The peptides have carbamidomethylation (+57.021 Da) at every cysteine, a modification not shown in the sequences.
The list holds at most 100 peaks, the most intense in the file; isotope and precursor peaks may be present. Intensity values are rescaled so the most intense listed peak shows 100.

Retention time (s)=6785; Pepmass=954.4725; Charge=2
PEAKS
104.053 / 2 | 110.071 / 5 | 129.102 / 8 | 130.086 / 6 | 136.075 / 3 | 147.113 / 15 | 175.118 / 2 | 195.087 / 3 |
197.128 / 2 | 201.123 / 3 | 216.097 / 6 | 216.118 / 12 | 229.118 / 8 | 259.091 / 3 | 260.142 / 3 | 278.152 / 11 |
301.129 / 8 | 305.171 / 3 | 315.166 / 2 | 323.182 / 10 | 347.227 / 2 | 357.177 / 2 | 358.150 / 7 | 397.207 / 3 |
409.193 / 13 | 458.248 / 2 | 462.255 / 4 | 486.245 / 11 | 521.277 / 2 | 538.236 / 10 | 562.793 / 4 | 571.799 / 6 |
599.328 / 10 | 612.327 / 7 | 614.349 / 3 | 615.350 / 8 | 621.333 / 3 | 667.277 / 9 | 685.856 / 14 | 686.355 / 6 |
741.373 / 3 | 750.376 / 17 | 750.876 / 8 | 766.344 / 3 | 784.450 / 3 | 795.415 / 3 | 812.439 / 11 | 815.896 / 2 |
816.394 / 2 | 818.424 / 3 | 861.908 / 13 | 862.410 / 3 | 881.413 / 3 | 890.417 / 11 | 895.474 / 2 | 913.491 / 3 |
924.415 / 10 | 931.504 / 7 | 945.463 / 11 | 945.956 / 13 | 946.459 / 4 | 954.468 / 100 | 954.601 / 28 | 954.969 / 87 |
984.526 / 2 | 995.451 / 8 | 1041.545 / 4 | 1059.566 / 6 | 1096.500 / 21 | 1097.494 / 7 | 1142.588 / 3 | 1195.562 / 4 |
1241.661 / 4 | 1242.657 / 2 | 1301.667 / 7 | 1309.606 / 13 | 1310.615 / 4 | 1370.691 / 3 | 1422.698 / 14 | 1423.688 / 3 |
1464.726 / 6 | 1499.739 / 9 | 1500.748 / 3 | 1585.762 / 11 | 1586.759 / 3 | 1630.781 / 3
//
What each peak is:
- y1, 147.113
- y2, 278.152
- y3, 409.193
- y4, 538.236
- y5, 667.277
- y6, 766.344
- y8, 924.415
- y9, 995.451
- y10, 1096.500
- y11, 1195.562
- y12, 1309.606
- y13, 1422.698
- y14, 1585.762
- y15++, 861.908
- y16++, 890.417
- b3, 323.182
- b4, 486.245
- b5, 599.328
- b7, 812.439
- b8, 913.491
- b9, 984.526
- b10, 1041.545
- b10++, 521.277
- b11, 1142.588
- b11++, 571.799
- b12, 1241.661
- b12++, 621.333
- b13, 1370.691
- b13++, 685.856
- b14, 1499.739
- b14++, 750.376
- b15, 1630.781
- b15++, 815.896
- b16++, 881.413
- y1-H2O, 129.102
- y1-NH3, 130.086
- y2-H2O, 260.142
- b3-H2O, 305.171
- b7-NH3, 795.415
- b8-H2O, 895.474
- b11-H2O++, 562.793
- b12-H2O++, 612.327
- b14-H2O++, 741.373
- a4, 458.248
- a7, 784.450
- precursor-H2O++, 945.463
- precursor++, 954.468
- int. GH, 195.087
- int. VT, 201.123
- int. VE, 229.118
- int. EE, 259.091
- int. HY, 301.129
- int. NVT, 315.166
- int. GHY, 358.150
- immonium M, 104.053
- immonium H, 110.071
- immonium Y, 136.075
- b13++ isotope, 686.355
- b14++ isotope, 750.876
- b15++ isotope, 816.394
- y15++ isotope, 862.410
- precursor-H2O++ isotope, 945.956
- precursor-H2O++ 2nd isotope, 946.459
- precursor++ isotope, 954.969
- b12 isotope, 1242.657
- y12 isotope, 1310.615
- b14 isotope, 1500.748
- y14 isotope, 1586.759
Peptide call: KGHYLNVTAGTVEEMMK (confidence 0.99)
Calculated monoisotopic mass: 1906.9281 Da
Precursor error: +1.2 ppm
Share of listed intensity explained: 85%
Neutral mass: 1906.930 Da
Residues the ladder does not order: none

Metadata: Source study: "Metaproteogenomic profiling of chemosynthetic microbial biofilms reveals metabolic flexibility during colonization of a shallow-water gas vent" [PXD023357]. Recorded for this sample: organism: microbial mat metagenome (Epsilon- and Gammaproteobacteria); material: filamentous microbial biofilm; setting: shallow-water marine gas vent, about 3 m depth; extract: total protein, Laemmli buffer and urea, in-gel trypsin digest; method: label-free nanoLC-MS/MS, C18, Q Exactive HF, data-dependent acquisition. Enzyme: trypsin.